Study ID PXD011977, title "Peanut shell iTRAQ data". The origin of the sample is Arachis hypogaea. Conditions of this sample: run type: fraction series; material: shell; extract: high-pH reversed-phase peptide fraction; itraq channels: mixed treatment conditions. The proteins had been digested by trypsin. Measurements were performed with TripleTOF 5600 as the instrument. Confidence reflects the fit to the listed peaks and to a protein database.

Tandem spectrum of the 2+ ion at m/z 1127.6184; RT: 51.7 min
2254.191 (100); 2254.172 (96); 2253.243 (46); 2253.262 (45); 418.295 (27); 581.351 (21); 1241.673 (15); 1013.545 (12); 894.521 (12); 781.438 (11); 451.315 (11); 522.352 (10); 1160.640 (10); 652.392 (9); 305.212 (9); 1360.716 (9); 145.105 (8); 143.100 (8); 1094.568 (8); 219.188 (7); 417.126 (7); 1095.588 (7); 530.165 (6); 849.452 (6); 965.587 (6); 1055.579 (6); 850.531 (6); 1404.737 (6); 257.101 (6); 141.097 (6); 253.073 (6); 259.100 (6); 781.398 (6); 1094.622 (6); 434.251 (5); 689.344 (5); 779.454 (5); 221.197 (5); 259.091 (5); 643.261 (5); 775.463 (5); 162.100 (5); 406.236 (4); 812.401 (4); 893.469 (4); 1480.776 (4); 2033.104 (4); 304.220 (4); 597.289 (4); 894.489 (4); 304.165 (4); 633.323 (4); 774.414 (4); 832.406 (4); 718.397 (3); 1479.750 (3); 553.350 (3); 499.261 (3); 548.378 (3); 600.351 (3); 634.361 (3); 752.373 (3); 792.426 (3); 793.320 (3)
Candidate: [iTRAQ8plex]-LYAEIAEFYAEQAK[iTRAQ8plex]
Certainty: 99%
Modifications: an iTRAQ 8-plex tag on the N-terminus and an iTRAQ 8-plex tag on K14
Chemical formula: C91[13C]14H160N22[15N]2O30
Calculated mass: 2253.2143 Da
Explained intensity: 25%
Bonds covered: 11 of 13
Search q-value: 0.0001
Measured neutral mass: 2253.222 Da
Ion assignments:
  418.30 b1
  581.35 b2
  1241.67 b8
  1013.55 y6
  894.52 b5
  781.44 b4
  451.32 y1
  522.35 y2
  1160.64 y7
  652.39 b3
  305.21 tag ion
  1360.72 y9
  1404.74 b9
  1094.62 b7
  779.45 y4